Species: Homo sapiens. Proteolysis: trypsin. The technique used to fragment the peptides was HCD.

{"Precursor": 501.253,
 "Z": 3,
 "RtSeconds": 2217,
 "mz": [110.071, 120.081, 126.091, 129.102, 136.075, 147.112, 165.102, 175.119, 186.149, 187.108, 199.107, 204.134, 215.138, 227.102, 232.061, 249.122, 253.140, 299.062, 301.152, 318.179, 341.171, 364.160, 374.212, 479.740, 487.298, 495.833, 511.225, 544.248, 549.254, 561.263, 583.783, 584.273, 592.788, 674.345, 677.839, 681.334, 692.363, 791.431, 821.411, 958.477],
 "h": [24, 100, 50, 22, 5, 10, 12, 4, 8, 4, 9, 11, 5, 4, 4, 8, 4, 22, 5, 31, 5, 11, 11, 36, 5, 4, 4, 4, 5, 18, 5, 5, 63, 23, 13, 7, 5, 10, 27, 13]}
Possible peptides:
- [Acetyl]-FKPEHFLNENGK (90%)
- FK[Acetyl]PEHFLNENGK (5%)
The site of the modification is ambiguous.
Monoisotopic mass: 1500.7361 Da
Matched intensity: 71%
Protein match: Cytochrome P450 2E1 (CYP2E1, P05181)
Position in protein: 409-420
Taxon: Homo sapiens
Stretches of unproven order: F1-K2, P3-E4, N8-E9
Interpreted peaks (first sequence): [(147.112, "y1"), (204.134, "y2"), (561.263, "y5"), (674.345, "y6"), (821.411, "y7"), (958.477, "y8"), (479.740, "y8²⁺"), (318.179, "b2"), (681.334, "b5"), (341.171, "b5²⁺"), (592.788, "b9²⁺"), (129.102, "y1-H2O"), (187.108, "y2-NH3"), (301.152, "b2-NH3"), (583.783, "b9-H2O²⁺"), (584.273, "b9-NH3²⁺"), (199.107, "int PE-CO"), (227.102, "int PE"), (364.160, "int PEH"), (511.225, "int PEHF"), (110.071, "H immonium"), (120.081, "F immonium")]